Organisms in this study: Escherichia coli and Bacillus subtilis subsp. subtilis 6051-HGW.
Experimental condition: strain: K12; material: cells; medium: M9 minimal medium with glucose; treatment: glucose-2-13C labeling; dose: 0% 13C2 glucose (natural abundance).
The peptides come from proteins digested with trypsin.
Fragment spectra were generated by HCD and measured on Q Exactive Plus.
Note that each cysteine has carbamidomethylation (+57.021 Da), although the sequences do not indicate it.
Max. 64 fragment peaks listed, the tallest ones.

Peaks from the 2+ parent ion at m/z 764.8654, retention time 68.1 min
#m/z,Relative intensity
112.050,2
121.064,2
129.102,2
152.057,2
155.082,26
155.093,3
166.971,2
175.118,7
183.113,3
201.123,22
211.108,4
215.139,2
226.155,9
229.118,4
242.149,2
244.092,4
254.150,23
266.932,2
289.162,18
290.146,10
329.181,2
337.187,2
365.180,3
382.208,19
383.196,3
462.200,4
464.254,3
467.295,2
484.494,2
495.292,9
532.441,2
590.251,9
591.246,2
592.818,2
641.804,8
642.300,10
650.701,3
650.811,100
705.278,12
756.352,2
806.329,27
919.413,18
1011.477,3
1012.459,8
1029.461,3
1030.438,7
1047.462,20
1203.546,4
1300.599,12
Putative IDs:
  EVPGVQLTNEGDN[Deamidated]R | 50%
  EVPGVQLTN[Deamidated]EGDNR | 50%
The peaks do not settle the modification site.
Source protein: Colicin I receptor (cirA, P17315)
Residues: 73-86
Observed mass: 1527.716 Da
Fragment matches (first sequence):
PG internal: 155.082
y1+: 175.118
a2+: 201.123
b2-H2O+: 211.108
LT internal: 215.139
b2+: 229.118
QL internal: 242.149
NE internal: 244.092
VPG internal: 254.150
y2+: 290.146
LTN internal: 329.181
b4-H2O+: 365.180
PGVQ internal: 382.208
b4+: 383.196
y4+: 462.200
b5-H2O+: 464.254
PGVQL internal: 495.292
y5+: 591.246
y12-H2O++: 641.804
y12-NH3++: 642.300
y12++: 650.811
y6+: 705.278
parent-NH3++: 756.352
y7+: 806.329
y8+: 919.413
y9-H2O+: 1029.461
y9-NH3+: 1030.438
y9+: 1047.462
y11+: 1203.546
y12+: 1300.599